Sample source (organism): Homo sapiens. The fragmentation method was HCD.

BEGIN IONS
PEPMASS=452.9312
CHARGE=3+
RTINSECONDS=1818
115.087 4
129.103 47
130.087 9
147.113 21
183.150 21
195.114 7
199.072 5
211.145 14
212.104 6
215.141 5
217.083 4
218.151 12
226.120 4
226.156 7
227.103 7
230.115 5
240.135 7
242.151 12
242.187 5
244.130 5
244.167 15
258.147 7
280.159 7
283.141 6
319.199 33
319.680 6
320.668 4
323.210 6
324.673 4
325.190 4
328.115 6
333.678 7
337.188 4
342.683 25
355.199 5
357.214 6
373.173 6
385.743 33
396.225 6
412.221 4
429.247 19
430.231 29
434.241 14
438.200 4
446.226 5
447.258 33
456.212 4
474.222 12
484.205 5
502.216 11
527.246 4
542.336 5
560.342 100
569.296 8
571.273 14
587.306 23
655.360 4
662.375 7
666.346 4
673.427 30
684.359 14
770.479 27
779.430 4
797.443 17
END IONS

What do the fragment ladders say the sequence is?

The neutral mass of the precursor (m/z 452.9312, 3+) is 1355.772 Da.

y ladder, starting at 19.018 for water plus a proton, read from the C-terminus:
y1 147.113: +128.095 = K
y2 218.151: +71.038 = A
y3 319.199: +101.048 = T
y4 447.258: +128.059 = Q
y5 560.342: +113.084 = L/I
y6 673.427: +113.085 = L/I
y7 770.479: +97.052 = P
Last y ion to MH+: 586.30 = residues not identified by this step

Beginning at a proton (1.007), read the b ions from the N-terminus:
b2 242.187: +241.180 = tentatively K + L/I, order unknown
b3 357.214: +115.027 = D
b5 587.306: +230.092 = tentatively E + T, or M + V, order unknown
b6 684.359: +97.053 = P
b7 797.443: +113.084 = L/I

Reading, N- to C-terminus: [241.180 Da]D[230.092 Da]PLLQTAK (unresolved stretches are given as masses). Each L may be isoleucine.

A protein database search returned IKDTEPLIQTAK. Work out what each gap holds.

IK accounts for the 241.180 gap (calc. 241.179).
TE accounts for the 230.092 gap (calc. 230.090).
Whole peptide: calculated 1355.766 Da, measured 1355.772.

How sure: 99%
Peak annotations: y1-H2O at 129.103, y1-NH3 at 130.087, y1 at 147.113, PL-CO internal at 183.150, DT-H2O internal at 199.072, PL internal at 211.145, QT-H2O internal at 212.104, DT internal at 217.083, y2 at 218.151, EP internal at 227.103, QT internal at 230.115, IQ internal at 242.151, b2 at 242.187, KD internal at 244.130, y3 at 319.199, b6-H2O++ at 333.678, b6++ at 342.683, b3 at 357.214, y7++ at 385.743, y4-H2O at 429.247, y4-NH3 at 430.231, y4 at 447.258, KDTE internal at 474.222, y5-H2O at 542.336, y5 at 560.342, b5-H2O at 569.296, b5 at 587.306, b6-H2O at 666.346, y6 at 673.427, b6 at 684.359, y7 at 770.479, b7-H2O at 779.430, b7 at 797.443